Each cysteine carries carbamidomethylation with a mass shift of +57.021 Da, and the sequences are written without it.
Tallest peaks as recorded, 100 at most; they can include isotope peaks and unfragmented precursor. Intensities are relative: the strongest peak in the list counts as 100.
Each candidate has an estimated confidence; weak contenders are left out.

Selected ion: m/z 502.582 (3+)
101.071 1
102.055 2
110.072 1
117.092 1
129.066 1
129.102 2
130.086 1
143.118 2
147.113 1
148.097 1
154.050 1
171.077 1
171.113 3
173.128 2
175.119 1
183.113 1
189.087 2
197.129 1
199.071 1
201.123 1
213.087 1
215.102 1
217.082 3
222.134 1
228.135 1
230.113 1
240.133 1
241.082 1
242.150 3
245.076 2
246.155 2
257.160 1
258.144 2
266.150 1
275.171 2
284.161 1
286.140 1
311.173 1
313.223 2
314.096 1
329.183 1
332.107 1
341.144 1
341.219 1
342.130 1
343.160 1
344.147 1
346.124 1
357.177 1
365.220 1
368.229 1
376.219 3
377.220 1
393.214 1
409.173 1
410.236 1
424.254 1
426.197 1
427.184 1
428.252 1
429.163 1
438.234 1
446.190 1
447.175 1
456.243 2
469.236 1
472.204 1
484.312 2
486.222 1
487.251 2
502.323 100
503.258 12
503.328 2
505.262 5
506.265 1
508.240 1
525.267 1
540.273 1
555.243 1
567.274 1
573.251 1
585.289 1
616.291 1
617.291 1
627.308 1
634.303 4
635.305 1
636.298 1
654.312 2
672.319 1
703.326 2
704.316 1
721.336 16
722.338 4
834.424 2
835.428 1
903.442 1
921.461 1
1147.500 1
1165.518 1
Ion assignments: 147.113 y1 +K, 275.171 y2 +Q, 376.219 y3 +T, 505.262 y4 +E, 634.303 y5 +E, 721.336 y6 +S, 834.424 y7 +L, 921.461 y8 +S, 1165.518 y10 +DE, 171.113 b2 +LG, 242.150 b3 +A, 341.219 b4 +V, 456.243 b5 +D, 585.289 b6 +E, 672.319 b7 +S, 129.102 y1-H2O, 130.086 y1-NH3, 257.160 y2-H2O, 258.144 y2-NH3, 487.251 y4-H2O, 616.291 y5-H2O, 703.326 y6-H2O, 704.316 y6-NH3, 903.442 y8-H2O, 438.234 b5-H2O, 567.274 b6-H2O, 654.312 b7-H2O, 143.118 a2, 313.223 a4, 428.252 a5, 129.066 int(GA), 173.128 int(SL-CO), 183.113 int(SL-H2O), 189.087 int(ES-CO), 199.071 int(ES-H2O), 201.123 int(SL), 215.102 int(VD), 217.082 int(ES), 228.135 int(GAV), 230.113 int(TQ), 245.076 int(DE), 286.140 int(AVD), 314.096 int(DES-H2O), 332.107 int(DES), 343.160 int(GAVD), 344.147 int(VDE), 346.124 int(SEE), 447.175 int(SEET), 101.071 Q immonium, 102.055 E immonium, 377.220 y3 iso1, 506.265 y4 iso1, 617.291 y5-H2O iso1, 635.305 y5 iso1, 722.338 y6 iso1, 835.428 y7 iso1
Call: LGAVDESLSEETQK (prob. 0.99)
PTMs: none; Formula: C62H104N16O27; Theoretical neutral mass: 1504.7257 Da; Cleavages seen: 12 of 13; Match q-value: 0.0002; Source protein: ERO1-like protein alpha (ERO1A, Q96HE7); Residues: 137-150; Protein's organism: Homo sapiens; Neutral mass: 1504.724 Da

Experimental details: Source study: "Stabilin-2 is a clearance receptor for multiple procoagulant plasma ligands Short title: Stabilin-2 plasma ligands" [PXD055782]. The sample derives from Homo sapiens. Enzymatic digestion was performed using trypsin. Fragmentation: HCD; instrument: Q Exactive.